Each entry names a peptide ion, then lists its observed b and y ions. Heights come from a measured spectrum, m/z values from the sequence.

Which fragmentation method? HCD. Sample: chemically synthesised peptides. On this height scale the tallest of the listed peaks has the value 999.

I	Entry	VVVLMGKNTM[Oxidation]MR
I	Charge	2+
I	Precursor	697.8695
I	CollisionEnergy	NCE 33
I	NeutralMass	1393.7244
m/z  relative abundance  label
1196.595  194  y10
1097.526  319  y9
984.442  505  y8
853.402  609  y7
796.380  143  y6
668.285  207  y5
648.335  192  y11^2
598.801  596  y10^2
549.267  225  y9^2
492.725  214  y8^2
427.205  89  y7^2
411.297  172  b4
298.213  764  b3
199.144  999  b2
175.119  283  y1

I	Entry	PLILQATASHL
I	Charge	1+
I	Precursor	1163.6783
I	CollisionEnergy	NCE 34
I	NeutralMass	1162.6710
m/z  relative abundance  label
840.457  235  y8
636.408  340  b6
599.315  309  y6
565.371  270  b5
528.278  419  y5
437.312  229  b4
356.193  185  y3
324.228  999  b3
269.161  447  y2
211.144  922  b2

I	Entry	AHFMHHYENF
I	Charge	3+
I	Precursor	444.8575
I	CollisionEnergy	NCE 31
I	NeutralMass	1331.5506
m/z  relative abundance  label
846.353  30  y6
761.330  148  b6
624.271  283  b5
584.243  107  b9^2
527.222  259  b8^2
487.212  62  b4
462.700  149  b7^2
381.169  392  b6^2
356.172  306  b3
209.103  999  b2
166.086  408  y1

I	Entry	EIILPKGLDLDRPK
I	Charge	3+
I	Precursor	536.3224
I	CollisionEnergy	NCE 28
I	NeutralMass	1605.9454
m/z  relative abundance  label
1138.658  14  y10
1041.605  12  y9
913.510  78  y8
856.489  18  y7
743.405  48  y6
730.927  10  b13^2
682.917  433  y12^2
628.378  55  y5
626.375  417  y11^2
569.833  999  y10^2
521.306  73  y9^2
515.294  77  y4
457.259  20  y8^2
400.267  41  y3
372.206  23  y6^2
356.218  32  b3
314.692  45  y5^2
258.150  13  y4^2
244.166  19  y2
243.134  210  b2
200.637  14  y3^2
147.113  112  y1

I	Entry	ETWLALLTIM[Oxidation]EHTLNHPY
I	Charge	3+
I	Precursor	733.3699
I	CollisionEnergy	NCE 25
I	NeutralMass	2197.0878
m/z  relative abundance  label
1270.589  28  y10
1157.504  30  y9
984.506  195  y16^2
891.958  400  b15^2
891.466  365  y15^2
834.937  999  b14^2
834.924  999  y14^2
799.406  754  y13^2
744.367  57  y6
742.864  520  y12^2
714.382  43  b6
686.322  376  y11^2
643.320  32  y5
635.798  124  y10^2
601.298  82  b5
579.256  57  y9^2
530.261  74  b4
417.177  188  b3
416.193  34  y3
279.134  281  y2
231.098  74  b2

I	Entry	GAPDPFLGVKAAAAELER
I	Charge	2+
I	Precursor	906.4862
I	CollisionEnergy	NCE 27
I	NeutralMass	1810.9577
m/z  relative abundance  label
1637.853  9  b17
1586.854  12  y15
1508.811  3  b16
1471.827  43  y14
1395.727  10  b15
1374.774  17  y13
1227.706  36  y12
1195.647  6  b13
1124.610  12  b12
1114.621  214  y11
1057.600  41  y10
1053.573  17  b11
982.536  11  b10
958.532  127  y9
877.975  17  y17^2
854.441  52  b9
842.457  511  y16^2
830.437  110  y8
793.930  10  y15^2
759.400  61  y7
755.372  18  b8
736.417  999  y14^2
698.351  84  b7
688.362  38  y6
687.891  8  y13^2
617.325  23  y5
614.356  31  y12^2
585.267  29  b6
557.814  5  y11^2
546.288  17  y4
529.304  3  y10^2
438.198  11  b5
417.246  34  y3
341.146  19  b4
304.162  7  y2
226.119  10  b3
175.119  44  y1
129.066  4  b2

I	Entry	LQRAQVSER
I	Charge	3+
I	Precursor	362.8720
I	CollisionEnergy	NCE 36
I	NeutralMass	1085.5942
m/z  relative abundance  label
689.358  295  y6
618.321  68  y5
490.262  300  y4
487.262  762  y8^2
423.233  248  y7^2
398.251  65  b3
391.194  619  y3
175.119  999  y1

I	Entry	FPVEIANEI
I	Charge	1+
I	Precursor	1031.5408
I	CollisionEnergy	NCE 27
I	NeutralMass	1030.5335
m/z  relative abundance  label
900.446  693  b8
884.472  141  y8
771.404  379  b7
688.351  97  y6
657.361  675  b6
586.324  981  b5
559.309  95  y5
473.239  999  b4
375.187  78  y3
344.197  133  b3
245.128  150  b2